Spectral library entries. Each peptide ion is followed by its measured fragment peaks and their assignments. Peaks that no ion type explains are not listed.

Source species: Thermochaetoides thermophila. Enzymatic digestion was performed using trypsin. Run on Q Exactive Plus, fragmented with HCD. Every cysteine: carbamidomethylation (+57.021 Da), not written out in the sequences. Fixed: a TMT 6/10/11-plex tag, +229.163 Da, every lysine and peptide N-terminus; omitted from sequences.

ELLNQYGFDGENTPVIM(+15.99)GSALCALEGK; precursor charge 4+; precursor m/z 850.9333
120.080 : 16% <immonium F>;
133.043 : 9% <immonium C(cam)>;
136.075 : 21% <immonium Y>;
169.133 : 12% <internal PV-CO>;
197.128 : 10% <internal PV>;
216.097 : 12% <internal NT>;
230.169 : 13% <whole tag>;
310.212 : 6% <internal PVI>;
320.123 : 5% <internal GFD>;
345.159 : 6% <internal ALC>;
376.274 : 29% <y1>;
433.296 : 100% <y2>;
472.295 : 15% <b2>;
544.326 : 7% <y3-H2O>;
562.338 : 86% <y3>;
585.379 : 29% <b3>;
675.422 : 44% <y4>;
699.422 : 25% <b4>;
746.459 : 31% <y5>;
799.485 : 6% <a5>;
827.480 : 58% <b5>;
845.957 : 13% <y14²⁺>;
906.488 : 31% <y6>;
962.545 : 5% <a6>;
990.544 : 35% <b6>;
1019.577 : 13% <y7>;
1047.565 : 29% <b7>;
1090.610 : 7% <y8>;
1194.630 : 12% <b8>;
1234.663 : 11% <y10>;
1309.658 : 13% <b9>;
1381.696 : 6% <y11>;
1495.724 : 11% <b11>
Probability: 99%

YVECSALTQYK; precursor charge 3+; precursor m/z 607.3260
133.043 : 5% <immonium C(cam)>;
136.075 : 4% <immonium Y>;
187.144 : 2% <internal LT-CO>;
197.128 : 3% <internal LT-H2O>;
215.139 : 6% <internal LT>;
230.113 : 10% <internal TQ>;
230.170 : 14% <whole tag>;
376.217 : 2% <y4-NH3²⁺>;
376.275 : 55% <y1>;
393.232 : 8% <b1>;
432.262 : 3% <y5-H2O²⁺>;
492.301 : 22% <b2>;
539.338 : 100% <y2>;
601.323 : 3% <p-H2O³⁺>;
621.344 : 27% <b3>;
649.387 : 4% <y3-H2O>;
650.370 : 20% <y3-NH3>;
667.397 : 44% <y3>;
750.434 : 3% <y4-H2O>;
751.421 : 3% <y4-NH3>;
753.378 : 4% <a4>;
768.444 : 56% <y4>;
781.374 : 17% <b4>;
840.411 : 7% <a5>;
850.396 : 31% <b5-H2O>;
863.517 : 4% <y5-H2O>;
868.406 : 39% <b5>;
881.528 : 10% <y5>;
911.448 : 14% <a6>;
921.434 : 11% <b6-H2O>;
939.443 : 86% <b6>;
1024.534 : 3% <a7>;
1052.527 : 15% <b7>;
1135.563 : 4% <b8-H2O>;
1153.577 : 3% <b8>
Probability: 99%

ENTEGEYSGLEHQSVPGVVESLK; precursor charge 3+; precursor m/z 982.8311
110.071 : 17% <immonium H>;
136.075 : 4% <immonium Y>;
230.169 : 11% <whole tag>;
266.123 : 4% <internal HQ>;
353.155 : 3% <internal HQS>;
359.211 : 5% <b1>;
376.274 : 13% <y1>;
489.358 : 5% <y2>;
574.302 : 2% <b3>;
576.390 : 11% <y3>;
703.348 : 6% <b4>;
705.431 : 9% <y4>;
754.934 : 3% <y12²⁺>;
788.359 : 14% <b12²⁺>;
788.861 : 15% <b12²⁺ iso1>;
804.500 : 10% <y5>;
843.383 : 2% <b13-H2O²⁺>;
843.886 : 4% <b13-H2O²⁺ iso1>;
852.387 : 30% <b13²⁺>;
886.898 : 28% <b14-H2O²⁺>;
887.399 : 35% <b14-NH3²⁺>;
889.411 : 10% <b6>;
895.903 : 30% <b14²⁺>;
903.562 : 3% <y6>;
936.432 : 16% <b15-H2O²⁺>;
936.933 : 23% <b15-NH3²⁺>;
945.435 : 11% <b15²⁺>;
960.593 : 6% <y7>;
977.172 : 6% <p-NH3³⁺>;
1039.631 : 2% <y8-H2O>;
1052.473 : 5% <b7>;
1057.642 : 100% <y8>;
1139.502 : 6% <b8>;
1156.706 : 7% <y9>;
1196.521 : 9% <b9>;
1243.744 : 11% <y10>;
1281.605 : 2% <a10>;
1309.604 : 9% <b10>;
1371.795 : 3% <y11>;
1372.802 : 3% <y11 iso1>;
1438.648 : 17% <b11>
Probability: 90%

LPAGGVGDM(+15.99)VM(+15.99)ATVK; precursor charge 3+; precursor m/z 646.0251
230.170 : 41% <whole tag>;
315.258 : 11% <a1>;
320.090 : 19% <internal GDM(+15.99)>;
343.253 : 50% <b1>;
376.275 : 100% <y1>;
475.343 : 32% <y2>;
511.343 : 11% <b3>;
568.365 : 10% <b4>;
576.391 : 50% <y3>;
625.387 : 47% <b5>;
696.460 : 9% <a6>;
713.367 : 6% <y12²⁺>;
724.455 : 34% <b6>;
730.465 : 28% <y5-CH4SO>;
781.477 : 11% <b7>;
794.464 : 23% <y5>;
829.534 : 7% <y6-CH4SO>;
896.502 : 47% <b8>;
979.538 : 8% <b9-CH4SO>;
1142.605 : 7% <b10>
Probability: 99%

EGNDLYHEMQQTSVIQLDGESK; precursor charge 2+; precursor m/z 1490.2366
110.071 : 4% <immonium H>;
230.169 : 38% <whole tag>;
331.217 : 6% <a1>;
359.212 : 8% <b1>;
376.274 : 18% <y1>;
416.232 : 3% <b2>;
463.306 : 36% <y2>;
530.276 : 5% <b3>;
592.349 : 7% <y3>;
631.359 : 3% <y4-H2O>;
645.302 : 68% <b4>;
649.370 : 100% <y4>;
730.392 : 3% <a5>;
758.387 : 35% <b5>;
764.397 : 21% <y5>;
877.479 : 24% <y6>;
881.893 : 2% <b13²⁺>;
893.455 : 11% <a6>;
921.449 : 40% <b6>;
987.525 : 3% <y7-H2O>;
988.511 : 11% <y7-NH3>;
1005.539 : 30% <y7>;
1030.514 : 13% <a7>;
1058.509 : 29% <b7>;
1118.622 : 25% <y8>;
1159.554 : 7% <a8>;
1187.549 : 26% <b8>;
1217.689 : 7% <y9>;
1304.720 : 9% <y10>;
1318.589 : 12% <b9>;
1405.776 : 8% <y11>;
1446.647 : 6% <b10>;
1481.230 : 7% <p-H2O²⁺>;
1481.733 : 15% <p-NH3²⁺>;
1533.830 : 7% <y12>;
1574.706 : 4% <b11>;
1658.739 : 2% <b12-NH3>
Probability: 99%

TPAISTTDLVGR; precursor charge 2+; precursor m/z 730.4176
158.092 : 3% <y1-NH3>;
169.097 : 5% <internal PA>;
175.119 : 8% <y1>;
215.114 : 3% <y2-NH3>;
230.170 : 34% <whole tag>;
232.140 : 3% <y2>;
303.222 : 21% <a1>;
314.182 : 2% <y3-NH3>;
331.217 : 51% <b1>;
405.160 : 2% <internal STTD>;
444.292 : 32% <y4>;
499.306 : 8% <b3>;
559.320 : 2% <y5>;
565.314 : 2% <y11²⁺>;
612.392 : 10% <b4>;
660.367 : 2% <y6>;
699.425 : 4% <b5>;
721.412 : 17% <p-H2O²⁺>;
761.413 : 3% <y7>;
848.447 : 14% <y8>;
961.529 : 7% <y9>;
1015.534 : 2% <y10-NH3>;
1016.544 : 28% <b8>;
1032.566 : 5% <y10>;
1129.620 : 100% <b9>;
1228.697 : 3% <b10>;
1285.709 : 3% <b11>
Probability: 99%